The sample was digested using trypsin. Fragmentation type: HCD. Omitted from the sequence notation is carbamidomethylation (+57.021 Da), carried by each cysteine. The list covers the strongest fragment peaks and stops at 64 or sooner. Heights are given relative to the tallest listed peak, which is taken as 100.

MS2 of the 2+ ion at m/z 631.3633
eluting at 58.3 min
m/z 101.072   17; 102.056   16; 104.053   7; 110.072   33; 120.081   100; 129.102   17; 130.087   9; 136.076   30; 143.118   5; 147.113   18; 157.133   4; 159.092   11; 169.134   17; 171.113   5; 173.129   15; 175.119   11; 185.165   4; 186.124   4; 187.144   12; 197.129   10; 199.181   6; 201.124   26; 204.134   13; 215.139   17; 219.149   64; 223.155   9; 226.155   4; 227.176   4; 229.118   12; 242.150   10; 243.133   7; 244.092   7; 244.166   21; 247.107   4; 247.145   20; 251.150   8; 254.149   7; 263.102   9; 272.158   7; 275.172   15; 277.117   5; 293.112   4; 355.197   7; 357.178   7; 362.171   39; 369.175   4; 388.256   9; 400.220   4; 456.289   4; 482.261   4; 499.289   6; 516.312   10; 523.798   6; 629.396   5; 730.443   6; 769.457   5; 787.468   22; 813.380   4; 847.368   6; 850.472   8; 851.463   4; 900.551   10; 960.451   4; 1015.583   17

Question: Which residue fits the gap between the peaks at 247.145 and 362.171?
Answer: Difference 115.026, in line with aspartate (D) (residue mass 115.027).

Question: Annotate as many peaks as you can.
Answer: y1 (147.11), y2 (204.13), y3 (275.17), y4 (388.26), y5 (516.31), y6 (629.40), y7 (730.44), y8 (787.47), y9 (900.55), y10 (1015.58), b2 (247.15), b3 (362.17), y1-H2O (129.10), y1-NH3 (130.09), y2-H2O (186.12), y5-NH3 (499.29), y8-H2O (769.46), a2 (219.15), int LG-CO (143.12), int LG (171.11), int TI-CO (187.14), int TI-H2O (197.13), int DL-CO (201.12), int TI (215.14), int DL (229.12), int IQ (242.15), int FD (263.10), int GTIQ (400.22), Imm-Q (101.07), Imm-F (120.08)

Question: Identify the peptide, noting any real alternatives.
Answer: {"VFDLGTIQLAGK": "99%"}

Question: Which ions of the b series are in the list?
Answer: b2 and b3.

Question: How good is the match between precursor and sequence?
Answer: Calculated m/z 631.3612 implies an error of +3.4 ppm.

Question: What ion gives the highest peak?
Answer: m/z 120.081 is Imm-F: the immonium ion of phenylalanine.